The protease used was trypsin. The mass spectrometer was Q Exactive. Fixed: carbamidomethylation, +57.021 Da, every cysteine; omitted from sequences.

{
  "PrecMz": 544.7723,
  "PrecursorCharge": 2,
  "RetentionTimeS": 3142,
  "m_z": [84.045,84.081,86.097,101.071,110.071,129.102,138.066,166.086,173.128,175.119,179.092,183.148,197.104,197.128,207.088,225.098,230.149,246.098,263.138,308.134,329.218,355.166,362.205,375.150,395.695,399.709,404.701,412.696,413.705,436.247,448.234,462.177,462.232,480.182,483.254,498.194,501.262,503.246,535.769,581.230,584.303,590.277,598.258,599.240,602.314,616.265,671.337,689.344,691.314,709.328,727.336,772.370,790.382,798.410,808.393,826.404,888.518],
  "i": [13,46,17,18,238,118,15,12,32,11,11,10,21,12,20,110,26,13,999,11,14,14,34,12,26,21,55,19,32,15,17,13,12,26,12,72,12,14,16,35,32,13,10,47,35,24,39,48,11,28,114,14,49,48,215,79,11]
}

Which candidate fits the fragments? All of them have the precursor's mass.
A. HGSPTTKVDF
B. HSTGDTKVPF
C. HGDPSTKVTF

B

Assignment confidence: high
Peak labels: 263.138 is y2, 110.071 is imm H, 808.393 is b8-H2O, 727.336 is b7, 225.098 is b2, 826.404 is b8, 498.194 is b5, 404.701 is b8-H2O 2+, 689.344 is y6-NH3, 798.410 is a8, 599.240 is b6, 84.081 is imm K-NH3, 581.230 is b6-H2O, 362.205 is y3, 413.705 is b8 2+, 709.328 is b7-H2O, 480.182 is b5-H2O, 230.149 is int TK, 197.104 is a2, 207.088 is b2-H2O, 535.769 is prec-H2O 2+, 329.218 is int TKV, 355.166 is b7-H2O 2+, 166.086 is y1, 375.150 is int TGDT, 197.128 is int VP, 462.232 is b9 2+, 308.134 is b3-H2O